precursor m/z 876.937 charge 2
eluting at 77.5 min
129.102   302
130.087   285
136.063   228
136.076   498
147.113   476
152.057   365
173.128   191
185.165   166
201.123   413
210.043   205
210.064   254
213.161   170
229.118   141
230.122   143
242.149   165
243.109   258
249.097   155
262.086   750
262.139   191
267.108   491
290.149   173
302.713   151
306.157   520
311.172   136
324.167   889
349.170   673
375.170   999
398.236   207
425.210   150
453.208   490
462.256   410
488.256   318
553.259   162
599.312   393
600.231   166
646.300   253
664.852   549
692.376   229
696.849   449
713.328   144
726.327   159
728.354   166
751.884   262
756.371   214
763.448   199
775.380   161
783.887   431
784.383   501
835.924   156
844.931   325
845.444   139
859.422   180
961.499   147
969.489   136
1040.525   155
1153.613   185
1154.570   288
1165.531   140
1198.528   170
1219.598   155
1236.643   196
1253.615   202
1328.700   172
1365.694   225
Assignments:
* 147.113 = y1
* 262.139 = y2
* 349.170 = y3
* 462.256 = y4
* 599.312 = y5
* 728.354 = y6
* 969.489 = y8
* 1040.525 = y9
* 1153.613 = y10
* 783.887 = y13(2+)
* 324.167 = b3
* 453.208 = b4
* 713.328 = b6
* 1154.570 = b10
* 646.300 = b11(2+)
* 129.102 = y1-H2O
* 130.087 = y1-NH3
* 1365.694 = y12-CH4SO
* 751.884 = y13-CH4SO(2+)
* 775.380 = y13-NH3(2+)
* 306.157 = b3-H2O
* 425.210 = a4
* 844.931 = precursor-CH4SO(2+)
* 784.383 = y13(2+) isotope
Peptide call: SVHEM[Oxidation]LAQLEHISDK
Estimated confidence: 99%
PTMs: oxidation on M5
Calculated monoisotopic mass: 1751.8512 Da
Matched intensity: 44%
Protein's organism: Caenorhabditis elegans
Precursor neutral mass: 1751.859 Da

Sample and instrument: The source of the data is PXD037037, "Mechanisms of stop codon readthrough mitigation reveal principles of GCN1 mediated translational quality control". The study covers Caenorhabditis elegans and Homo sapiens. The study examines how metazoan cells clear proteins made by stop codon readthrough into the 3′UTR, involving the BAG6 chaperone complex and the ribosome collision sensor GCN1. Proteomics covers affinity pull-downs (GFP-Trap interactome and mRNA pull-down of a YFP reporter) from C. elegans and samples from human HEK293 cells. Proteins were cut into peptides with trypsin. Spectra from Q Exactive HF, fragmentation method HCD.